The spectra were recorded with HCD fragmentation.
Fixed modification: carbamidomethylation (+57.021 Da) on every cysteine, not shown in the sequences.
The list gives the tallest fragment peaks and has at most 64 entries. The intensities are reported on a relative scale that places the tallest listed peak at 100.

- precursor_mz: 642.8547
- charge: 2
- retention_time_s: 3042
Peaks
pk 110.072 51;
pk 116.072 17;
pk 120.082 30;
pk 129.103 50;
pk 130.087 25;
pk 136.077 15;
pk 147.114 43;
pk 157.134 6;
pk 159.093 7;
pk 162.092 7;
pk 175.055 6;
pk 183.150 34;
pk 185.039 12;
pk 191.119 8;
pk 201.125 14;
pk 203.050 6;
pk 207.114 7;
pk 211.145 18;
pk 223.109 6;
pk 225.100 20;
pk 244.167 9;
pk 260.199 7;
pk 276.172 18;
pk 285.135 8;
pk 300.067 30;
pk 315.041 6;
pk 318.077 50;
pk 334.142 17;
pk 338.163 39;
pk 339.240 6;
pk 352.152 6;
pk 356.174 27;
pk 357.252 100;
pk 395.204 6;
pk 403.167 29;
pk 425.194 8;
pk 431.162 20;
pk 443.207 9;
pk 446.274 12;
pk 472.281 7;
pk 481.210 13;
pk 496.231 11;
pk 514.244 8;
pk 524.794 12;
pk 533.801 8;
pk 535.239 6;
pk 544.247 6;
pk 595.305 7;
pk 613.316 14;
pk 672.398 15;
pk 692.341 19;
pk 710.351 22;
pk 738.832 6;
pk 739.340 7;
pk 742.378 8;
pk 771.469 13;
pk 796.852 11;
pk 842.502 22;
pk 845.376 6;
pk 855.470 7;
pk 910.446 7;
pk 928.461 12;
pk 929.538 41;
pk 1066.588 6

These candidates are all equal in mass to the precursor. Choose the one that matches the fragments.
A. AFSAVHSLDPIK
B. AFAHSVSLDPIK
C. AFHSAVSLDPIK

C; AFHSAVSLDPIK. How many b and y ions does each candidate match? 9 for A, 11 for B and 15 for C.

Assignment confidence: near certain
Fragment annotation:
147.114: y1
260.199: y2
357.252: y3
472.281: y4
672.398: y6
771.469: y7
842.502: y8
929.538: y9
1066.588: y10
533.801: y10²⁺
356.174: b3
443.207: b4
514.244: b5
613.316: b6
928.461: b9
129.103: y1-H2O
130.087: y1-NH3
339.240: y3-H2O
524.794: y10-H2O²⁺
338.163: b3-H2O
425.194: b4-H2O
496.231: b5-H2O
595.305: b6-H2O
910.446: b9-H2O
191.119: a2
183.150: internal-PI-CO
201.125: internal-SL
211.145: internal-PI
225.100: internal-HS
285.135: internal-FH
395.204: internal-HSAV
110.072: immonium H
120.082: immonium F